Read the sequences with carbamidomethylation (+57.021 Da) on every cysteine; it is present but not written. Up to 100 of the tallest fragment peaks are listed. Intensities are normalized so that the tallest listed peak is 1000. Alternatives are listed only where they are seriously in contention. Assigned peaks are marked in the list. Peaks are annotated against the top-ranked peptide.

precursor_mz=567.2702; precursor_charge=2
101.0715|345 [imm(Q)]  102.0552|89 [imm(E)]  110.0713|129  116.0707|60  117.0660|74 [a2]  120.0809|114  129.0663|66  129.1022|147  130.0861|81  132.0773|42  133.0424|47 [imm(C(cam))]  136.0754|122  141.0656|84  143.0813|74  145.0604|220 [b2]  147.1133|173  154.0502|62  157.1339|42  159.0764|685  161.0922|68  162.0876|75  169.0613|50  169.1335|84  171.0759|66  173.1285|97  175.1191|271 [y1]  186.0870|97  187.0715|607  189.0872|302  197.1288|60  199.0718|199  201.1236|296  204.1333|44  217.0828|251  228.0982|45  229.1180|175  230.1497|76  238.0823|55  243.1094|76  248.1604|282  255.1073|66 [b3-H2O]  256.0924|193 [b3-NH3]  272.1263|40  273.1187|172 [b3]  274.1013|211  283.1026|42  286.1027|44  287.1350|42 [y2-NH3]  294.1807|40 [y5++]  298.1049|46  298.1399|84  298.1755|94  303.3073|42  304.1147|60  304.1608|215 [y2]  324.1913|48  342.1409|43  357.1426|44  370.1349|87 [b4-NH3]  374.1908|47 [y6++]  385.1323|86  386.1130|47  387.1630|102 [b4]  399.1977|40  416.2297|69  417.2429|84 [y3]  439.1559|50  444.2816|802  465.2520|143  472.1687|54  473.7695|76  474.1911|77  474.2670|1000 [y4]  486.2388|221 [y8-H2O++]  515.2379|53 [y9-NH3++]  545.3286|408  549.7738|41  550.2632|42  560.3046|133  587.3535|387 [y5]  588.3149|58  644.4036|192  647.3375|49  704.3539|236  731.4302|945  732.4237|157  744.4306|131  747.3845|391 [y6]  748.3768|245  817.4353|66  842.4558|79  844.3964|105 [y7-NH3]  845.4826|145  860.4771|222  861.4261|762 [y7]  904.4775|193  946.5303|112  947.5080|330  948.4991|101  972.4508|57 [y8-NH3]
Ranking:
* SGQNCIGIER (very high, 99%)
Chemical formula: C44H76N16O17S; Calculated mass: 1132.5295 Da; Precursor mass error: -3.2 ppm; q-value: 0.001; Observed mass: 1132.526 Da; Termini: one end was not made by the enzyme; Order not fixed by the main ion series: S1-G2

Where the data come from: Enzyme: trypsin. Fragmentation = HCD.